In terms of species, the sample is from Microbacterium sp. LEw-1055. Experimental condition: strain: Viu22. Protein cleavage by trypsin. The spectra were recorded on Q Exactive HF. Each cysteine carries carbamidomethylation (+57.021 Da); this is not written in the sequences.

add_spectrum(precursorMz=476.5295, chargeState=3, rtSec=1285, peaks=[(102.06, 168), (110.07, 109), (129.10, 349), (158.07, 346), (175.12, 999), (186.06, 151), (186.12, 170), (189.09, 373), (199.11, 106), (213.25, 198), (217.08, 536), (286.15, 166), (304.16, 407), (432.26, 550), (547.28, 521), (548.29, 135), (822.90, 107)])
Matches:
- TDGCVFDDDVER [highly likely]
Explained intensity: 49% | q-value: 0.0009 | Observed mass: 1426.567 Da | Residues whose order the peaks leave open: T1-D2, G3-V10
Labelled peaks:
102.06: imm. E
175.12: y(1)
189.09: a(2)
217.08: b(2)
286.15: y(2)-H2O
304.16: y(2)